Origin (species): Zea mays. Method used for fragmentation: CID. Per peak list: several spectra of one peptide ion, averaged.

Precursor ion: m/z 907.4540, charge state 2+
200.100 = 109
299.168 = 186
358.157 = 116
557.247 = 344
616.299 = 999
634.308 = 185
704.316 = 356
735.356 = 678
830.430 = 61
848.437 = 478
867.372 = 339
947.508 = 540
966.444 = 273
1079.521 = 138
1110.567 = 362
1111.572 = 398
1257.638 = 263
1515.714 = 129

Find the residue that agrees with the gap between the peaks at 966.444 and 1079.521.
The match is leucine or isoleucine (L/I): gap 113.077, residue mass 113.084.

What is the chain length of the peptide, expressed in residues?
The peptide has 15 residues.

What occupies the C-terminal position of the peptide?
Residue: lysine (K).

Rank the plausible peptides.
* AQVEEFYVITW[Oxidation]TSPK (almost certain)

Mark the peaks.
200.100 = b(2)+, 299.168 = b(3)+, 358.157 = internal-VEE, 557.247 = b(5)+, 616.299 = y(5)-H2O+, 634.308 = y(5)+, 704.316 = b(6)+, 735.356 = y(6)+, 830.430 = y(7)-H2O+, 848.437 = y(7)+, 867.372 = b(7)+, 947.508 = y(8)+, 966.444 = b(8)+, 1079.521 = b(9)+, 1110.567 = y(9)+, 1111.572 = y(9)+ 13C, 1257.638 = y(10)+, 1515.714 = y(12)+

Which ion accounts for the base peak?
m/z 616.299 is y(5)-H2O+: the last 5 residues (WTSPK), charge 1+ after loss of water.

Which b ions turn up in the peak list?
b2, b3, b5, b6, b7, b8 and b9.

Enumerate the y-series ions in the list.
y5, y6, y7, y8, y9, y10 and y12.